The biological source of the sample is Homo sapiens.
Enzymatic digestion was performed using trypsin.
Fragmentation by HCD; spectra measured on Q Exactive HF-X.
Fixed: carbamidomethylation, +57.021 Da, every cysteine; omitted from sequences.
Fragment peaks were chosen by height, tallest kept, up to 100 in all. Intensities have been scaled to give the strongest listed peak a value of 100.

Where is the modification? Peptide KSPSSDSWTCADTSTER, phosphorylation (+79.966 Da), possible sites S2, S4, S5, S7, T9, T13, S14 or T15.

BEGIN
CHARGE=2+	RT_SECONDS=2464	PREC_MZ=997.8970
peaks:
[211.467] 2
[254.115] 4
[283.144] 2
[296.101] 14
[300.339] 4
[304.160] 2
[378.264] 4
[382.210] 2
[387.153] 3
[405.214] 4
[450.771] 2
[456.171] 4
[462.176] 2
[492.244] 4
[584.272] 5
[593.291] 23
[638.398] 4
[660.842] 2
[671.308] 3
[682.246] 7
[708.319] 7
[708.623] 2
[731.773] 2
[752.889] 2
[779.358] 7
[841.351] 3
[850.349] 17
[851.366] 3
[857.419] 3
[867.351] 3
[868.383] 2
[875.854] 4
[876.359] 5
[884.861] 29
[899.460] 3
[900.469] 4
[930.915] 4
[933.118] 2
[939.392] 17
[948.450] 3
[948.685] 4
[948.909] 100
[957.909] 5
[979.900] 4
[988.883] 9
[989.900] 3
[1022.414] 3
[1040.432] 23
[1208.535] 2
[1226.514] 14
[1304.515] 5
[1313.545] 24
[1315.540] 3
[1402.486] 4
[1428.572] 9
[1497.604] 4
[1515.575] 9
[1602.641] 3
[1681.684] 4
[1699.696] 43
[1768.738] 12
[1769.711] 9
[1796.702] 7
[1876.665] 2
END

S2 is the site: KS(ph)PSSDSWTCADTSTER. S2 accounts for b2 at 296.101, y15²⁺ at 850.349 and y15 at 1699.696, which S4 cannot do. The fragment evidence, b2 at 296.101, y15²⁺ at 850.349 and y15 at 1699.696, agrees with S2 but not with S5. The evidence from y15²⁺ at 850.349, y11 at 1313.545 and y15 at 1699.696 fits S2 and not S7.

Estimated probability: 99%
Peak identities: 296.101 = b2, 304.160 = y2, 382.210 = b4-H3PO4, 387.153 = int. PSSD, 405.214 = y3, 462.176 = b4-H2O, 492.244 = y4, 584.272 = b6-H3PO4, 593.291 = y5, 671.308 = b7-H3PO4, 682.246 = b6, 708.319 = y6, 779.358 = y7, 841.351 = y15-H2O²⁺, 850.349 = y15²⁺, 884.861 = y16-H3PO4²⁺, 939.392 = y8, 948.909 = p-H3PO4²⁺, 988.883 = p-H2O²⁺, 1022.414 = y9-H2O, 1040.432 = y9, 1226.514 = y10, 1304.515 = b12-H3PO4, 1313.545 = y11, 1402.486 = b12, 1428.572 = y12, 1497.604 = y13-H2O, 1602.641 = y14, 1681.684 = y15-H2O, 1699.696 = y15